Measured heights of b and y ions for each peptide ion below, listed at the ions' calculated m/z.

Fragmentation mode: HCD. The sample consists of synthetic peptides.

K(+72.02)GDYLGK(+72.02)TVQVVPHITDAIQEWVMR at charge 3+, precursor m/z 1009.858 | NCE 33
BEGIN PEAKS
	(175.119, 23) (y1)
	(258.145, 38) (b2)
	(373.172, 71) (b3)
	(536.235, 18) (b4)
	(591.307, 7) (y4)
	(649.319, 7) (b5)
	(798.404, 23) (y13++)
	(848.408, 13) (y6)
	(906.457, 9) (b7)
	(961.492, 14) (y7)
	(961.501, 14) (y16++)
	(1032.530, 26) (y8)
	(1190.128, 19) (y20++)
	(1246.670, 7) (y21++)
	(1248.604, 49) (y10)
	(1361.688, 33) (y11)
	(1361.708, 33) (b23++)
	(1595.800, 100) (y13)
	(1694.868, 10) (y14)
END PEAKS

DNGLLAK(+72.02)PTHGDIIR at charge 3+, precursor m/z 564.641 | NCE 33
BEGIN PEAKS
	(175.119, 8) (y1)
	(230.077, 25) (b2)
	(287.099, 33) (b3)
	(288.203, 2) (y2)
	(355.701, 12) (y6++)
	(400.183, 5) (b4)
	(401.287, 9) (y3)
	(406.225, 5) (y7++)
	(454.751, 31) (y8++)
	(516.314, 1) (y4)
	(554.809, 25) (y9++)
	(573.336, 12) (y5)
	(590.328, 16) (y10++)
	(646.870, 20) (y11++)
	(710.394, 10) (y6)
	(731.922, 2) (y13++)
	(811.442, 7) (y7)
	(908.495, 100) (y8)
	(1108.611, 5) (y9)
	(1179.648, 4) (y10)
	(1292.732, 1) (y11)
END PEAKS

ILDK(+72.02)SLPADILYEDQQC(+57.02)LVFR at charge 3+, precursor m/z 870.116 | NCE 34
BEGIN PEAKS
	(175.119, 48) (y1)
	(227.175, 13) (b2)
	(322.187, 100) (y2)
	(342.202, 12) (b3)
	(420.247, 1) (b7++)
	(421.256, 49) (y3)
	(513.279, 3) (b9++)
	(534.340, 27) (y4)
	(542.318, 17) (b4)
	(569.821, 4) (b10++)
	(626.363, 2) (b11++)
	(629.350, 37) (b5)
	(742.435, 56) (b6)
	(910.524, 5) (b8)
	(1025.551, 48) (b9)
	(1138.635, 15) (b10)
	(1251.719, 4) (b11)
END PEAKS

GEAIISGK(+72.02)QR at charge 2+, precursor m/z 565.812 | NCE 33
BEGIN PEAKS
	(175.119, 17) (y1)
	(187.071, 35) (b2)
	(258.108, 65) (b3)
	(303.178, 4) (y2)
	(324.177, 1) (y5++)
	(371.193, 17) (b4)
	(380.719, 2) (y6++)
	(484.277, 1) (b5)
	(503.294, 5) (y3)
	(560.315, 28) (y4)
	(647.347, 92) (y5)
	(760.431, 100) (y6)
	(873.515, 17) (y7)
	(944.552, 11) (y8)
END PEAKS

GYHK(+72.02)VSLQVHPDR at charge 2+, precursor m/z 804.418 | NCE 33
BEGIN PEAKS
	(175.119, 30) (y1)
	(358.151, 60) (b3)
	(387.199, 51) (y3)
	(524.258, 27) (y4)
	(558.267, 51) (b4)
	(623.326, 10) (y5)
	(625.846, 6) (y10++)
	(657.336, 25) (b5)
	(694.376, 43) (y11++)
	(717.362, 3) (b12++)
	(744.367, 5) (b6)
	(751.385, 14) (y6)
	(857.452, 5) (b7)
	(864.469, 16) (y7)
	(951.501, 97) (y8)
	(985.510, 12) (b8)
	(1050.569, 100) (y9)
	(1084.579, 12) (b9)
	(1221.637, 14) (b10)
	(1250.685, 69) (y10)
	(1387.744, 5) (y11)
	(1433.717, 4) (b12)
END PEAKS

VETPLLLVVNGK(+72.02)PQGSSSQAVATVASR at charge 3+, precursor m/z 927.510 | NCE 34
BEGIN PEAKS
	(175.119, 34) (y1)
	(229.118, 17) (b2)
	(330.166, 8) (b3)
	(333.188, 19) (y3)
	(432.257, 9) (y4)
	(533.304, 15) (y5)
	(540.303, 5) (b5)
	(604.341, 28) (y6)
	(653.387, 12) (b6)
	(674.844, 5) (y14++)
	(703.410, 17) (y7)
	(723.371, 48) (y15++)
	(766.471, 16) (b7)
	(774.447, 30) (y8)
	(865.539, 8) (b8)
	(902.505, 10) (y9)
	(989.537, 13) (y10)
	(1076.569, 17) (y11)
	(1163.601, 15) (y12)
	(1220.623, 41) (y13)
	(1348.682, 7) (y14)
	(1445.734, 100) (y15)
END PEAKS

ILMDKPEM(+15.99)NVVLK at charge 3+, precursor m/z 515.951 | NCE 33
BEGIN PEAKS
	(147.113, 48) (y1)
	(227.175, 53) (b2)
	(260.197, 44) (y2)
	(359.265, 13) (y3)
	(473.257, 17) (y8++)
	(537.305, 37) (y9++)
	(572.377, 5) (y5)
	(594.818, 17) (y10++)
	(660.339, 46) (y11++)
	(716.881, 30) (y12++)
	(719.412, 8) (y6)
	(848.455, 6) (y7)
	(945.507, 100) (y8)
	(1188.629, 8) (y10)
END PEAKS

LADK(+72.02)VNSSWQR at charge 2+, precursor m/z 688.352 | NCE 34
BEGIN PEAKS
	(175.119, 12) (y1)
	(185.128, 14) (b2)
	(300.155, 7) (b3)
	(303.178, 7) (y2)
	(489.257, 8) (y3)
	(500.271, 12) (b4)
	(537.267, 1) (b9++)
	(538.778, 2) (y8++)
	(576.289, 12) (y4)
	(599.340, 3) (b5)
	(663.321, 21) (y5)
	(713.383, 1) (b6)
	(777.364, 100) (y6)
	(876.432, 70) (y7)
	(1073.526, 1) (b9)
	(1076.548, 18) (y8)
	(1191.575, 34) (y9)
	(1262.612, 10) (y10)
END PEAKS

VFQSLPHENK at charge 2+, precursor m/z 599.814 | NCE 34
BEGIN PEAKS
	(147.113, 5) (y1)
	(247.144, 18) (b2)
	(261.156, 10) (y2)
	(312.659, 6) (y5++)
	(369.201, 1) (y6++)
	(375.203, 7) (b3)
	(390.198, 10) (y3)
	(462.235, 4) (b4)
	(476.746, 3) (y8++)
	(527.257, 15) (y4)
	(550.280, 6) (y9++)
	(575.319, 1) (b5)
	(624.310, 100) (y5)
	(672.372, 1) (b6)
	(737.394, 11) (y6)
	(809.430, 1) (b7)
	(824.426, 47) (y7)
	(938.473, 1) (b8)
	(952.485, 19) (y8)
	(1052.516, 1) (b9)
	(1099.553, 8) (y9)
END PEAKS

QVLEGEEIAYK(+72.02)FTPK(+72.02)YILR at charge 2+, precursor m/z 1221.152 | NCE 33
BEGIN PEAKS
	(175.119, 100) (y1)
	(228.134, 86) (b2)
	(288.203, 38) (y2)
	(341.218, 27) (b3)
	(401.287, 24) (y3)
	(785.368, 36) (b7)
	(861.519, 85) (y6)
	(962.567, 48) (y7)
	(1109.635, 53) (y8)
	(1472.815, 22) (y10)
	(1543.852, 61) (y11)
	(1677.837, 16) (b14)
END PEAKS

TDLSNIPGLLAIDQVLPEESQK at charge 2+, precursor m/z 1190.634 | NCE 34
BEGIN PEAKS
	(147.113, 6) (y1)
	(217.082, 15) (b2)
	(330.166, 24) (b3)
	(362.203, 17) (y3)
	(417.198, 6) (b4)
	(491.246, 13) (y4)
	(531.241, 14) (b5)
	(644.325, 18) (b6)
	(717.341, 100) (y6)
	(830.425, 30) (y7)
	(929.494, 6) (y8)
	(1057.552, 7) (y9)
	(1172.579, 15) (y10)
	(1285.663, 7) (y11)
	(1356.701, 12) (y12)
	(1469.785, 5) (y13)
	(1736.943, 18) (y16)
END PEAKS

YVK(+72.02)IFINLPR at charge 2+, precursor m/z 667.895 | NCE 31
BEGIN PEAKS
	(175.119, 17) (y1)
	(263.139, 25) (b2)
	(272.172, 30) (y2)
	(463.255, 47) (b3)
	(499.299, 36) (y4)
	(576.339, 1) (b4)
	(612.383, 66) (y5)
	(759.451, 100) (y6)
	(872.535, 69) (y7)
	(1072.651, 69) (y8)
	(1171.720, 5) (y9)
END PEAKS

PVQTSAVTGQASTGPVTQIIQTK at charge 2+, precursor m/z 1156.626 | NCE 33
BEGIN PEAKS
	(147.113, 7) (y1)
	(197.128, 27) (b2)
	(248.160, 21) (y2)
	(325.187, 100) (b3)
	(376.219, 27) (y3)
	(426.235, 33) (b4)
	(489.303, 33) (y4)
	(513.267, 12) (b5)
	(584.304, 35) (b6)
	(602.387, 13) (y5)
	(683.372, 27) (b7)
	(784.420, 10) (b8)
	(831.493, 21) (y7)
	(969.500, 10) (b10)
	(1027.615, 20) (y9)
	(1084.636, 19) (y10)
	(1185.684, 9) (y11)
	(1272.716, 20) (y12)
	(1343.753, 23) (y13)
	(1528.833, 16) (y15)
	(1629.881, 20) (y16)
END PEAKS

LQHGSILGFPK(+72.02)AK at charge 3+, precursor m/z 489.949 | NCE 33
BEGIN PEAKS
	(147.113, 2) (y1)
	(218.150, 4) (y2)
	(242.150, 1) (b2)
	(258.163, 20) (y4++)
	(262.135, 1) (b5++)
	(318.677, 1) (b6++)
	(331.697, 2) (y5++)
	(379.209, 6) (b3)
	(418.266, 17) (y3)
	(436.230, 3) (b4)
	(477.264, 2) (b9++)
	(515.319, 100) (y4)
	(523.262, 21) (b5)
	(545.319, 2) (y10++)
	(613.848, 1) (y11++)
	(636.346, 23) (b6)
	(662.387, 7) (y5)
	(719.409, 37) (y6)
	(749.430, 3) (b7)
	(806.452, 16) (b8)
	(832.493, 5) (y7)
	(953.520, 1) (b9)
END PEAKS